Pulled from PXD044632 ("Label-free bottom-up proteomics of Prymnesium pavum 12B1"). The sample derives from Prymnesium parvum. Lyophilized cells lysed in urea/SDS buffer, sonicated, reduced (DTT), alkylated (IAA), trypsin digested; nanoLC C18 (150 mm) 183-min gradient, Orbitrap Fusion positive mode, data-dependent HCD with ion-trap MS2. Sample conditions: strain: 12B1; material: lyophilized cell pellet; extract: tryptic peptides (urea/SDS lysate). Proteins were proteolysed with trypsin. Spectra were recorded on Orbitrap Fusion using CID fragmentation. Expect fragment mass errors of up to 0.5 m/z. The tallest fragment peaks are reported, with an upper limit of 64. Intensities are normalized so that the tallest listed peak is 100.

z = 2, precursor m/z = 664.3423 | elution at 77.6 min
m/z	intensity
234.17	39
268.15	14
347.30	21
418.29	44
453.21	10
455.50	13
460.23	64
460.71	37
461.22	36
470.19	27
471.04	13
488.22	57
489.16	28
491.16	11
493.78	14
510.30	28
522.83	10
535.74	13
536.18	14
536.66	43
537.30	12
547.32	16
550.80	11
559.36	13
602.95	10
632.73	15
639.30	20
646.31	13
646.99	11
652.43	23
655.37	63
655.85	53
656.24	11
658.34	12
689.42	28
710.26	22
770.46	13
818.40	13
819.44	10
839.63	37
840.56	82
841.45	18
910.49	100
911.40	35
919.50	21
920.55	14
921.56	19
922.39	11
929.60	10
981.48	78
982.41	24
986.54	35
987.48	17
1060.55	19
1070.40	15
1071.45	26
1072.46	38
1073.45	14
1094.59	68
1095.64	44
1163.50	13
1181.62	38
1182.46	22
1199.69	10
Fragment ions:
| m/z | ion |
|---|---|
| 234.17 | y2 |
| 268.15 | b2 |
| 347.30 | y3 |
| 418.29 | y4 |
| 510.30 | b4 |
| 547.32 | y5 |
| 639.30 | b5 |
| 655.37 | precursor-H2O++ |
| 689.42 | y7 |
| 710.26 | b6 |
| 818.40 | y8 |
| 910.49 | b8 |
| 911.40 | b8 M+1 |
| 981.48 | b9 |
| 982.41 | b9 M+1 |
| 1060.55 | y10 |
| 1094.59 | b10 |
| 1095.64 | b10 M+1 |
| 1163.50 | b11-H2O |
| 1181.62 | b11 |
| 1182.46 | b11 M+1 |
| 1199.69 | y11-NH3 |
Sequence: [-17.0265]-QRLEEAAEALSK
Probability: 99%
Calculated mass: 1326.6779 Da; Error: -5.9 ppm; Intensity explained: 44%; Bonds covered: 9 of 11; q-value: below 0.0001; Source protein: Clathrin light chain (AB1Y20_006452, A0AB34IZU8); Position in protein: 148-159; Species: Prymnesium parvum; Residues the ladder does not order: Q1-R2, L3-E4